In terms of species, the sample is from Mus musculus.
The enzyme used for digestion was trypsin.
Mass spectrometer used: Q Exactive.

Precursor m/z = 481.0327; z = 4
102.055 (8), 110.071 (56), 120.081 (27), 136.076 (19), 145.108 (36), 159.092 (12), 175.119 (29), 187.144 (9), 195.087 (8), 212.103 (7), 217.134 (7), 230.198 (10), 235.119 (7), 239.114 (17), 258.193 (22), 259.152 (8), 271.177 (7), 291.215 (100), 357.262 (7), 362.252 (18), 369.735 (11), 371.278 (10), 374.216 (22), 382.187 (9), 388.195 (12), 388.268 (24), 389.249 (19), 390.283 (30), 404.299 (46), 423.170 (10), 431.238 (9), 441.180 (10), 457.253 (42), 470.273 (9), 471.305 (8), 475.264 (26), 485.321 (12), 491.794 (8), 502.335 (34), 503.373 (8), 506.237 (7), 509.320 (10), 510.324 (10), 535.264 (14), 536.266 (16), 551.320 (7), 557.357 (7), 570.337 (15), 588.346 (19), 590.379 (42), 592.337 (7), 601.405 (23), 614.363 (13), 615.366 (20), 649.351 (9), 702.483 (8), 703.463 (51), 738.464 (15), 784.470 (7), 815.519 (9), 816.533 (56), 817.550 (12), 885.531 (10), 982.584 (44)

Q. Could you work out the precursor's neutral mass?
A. That works out to 1920.102 Da: (m/z − 1.00728) × 4.

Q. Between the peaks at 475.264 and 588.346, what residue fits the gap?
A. The gap comes to 113.082. The residue that fits is leucine or isoleucine (L/I), residue mass 113.084.

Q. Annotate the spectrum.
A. 110.07: imm. H | 120.08: imm. F | 145.11: tag ion | 175.12: y1 | 271.18: y2-NH3 | 369.74: y6++ | 374.22: b3 | 382.19: int. HPF | 389.25: y3 | 457.25: b4-H2O | 470.27: b8++ | 475.26: b4 | 491.79: y8++ | 502.34: y4 | 551.32: y9-H2O++ | 570.34: b5-H2O | 588.35: b5 | 592.34: b10++ | 601.41: y5 | 738.46: y6 | 784.47: b7-H2O | 885.53: y7 | 982.58: y8

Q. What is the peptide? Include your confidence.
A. [+144.1021]-SAATLITHPFHVITLR (firm, 99%)

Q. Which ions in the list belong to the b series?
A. b3, b4, b5, b8 and b10.

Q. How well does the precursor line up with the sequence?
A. m/z (calc) = 481.0340; error = -2.6 ppm.

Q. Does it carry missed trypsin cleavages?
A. Count: 0.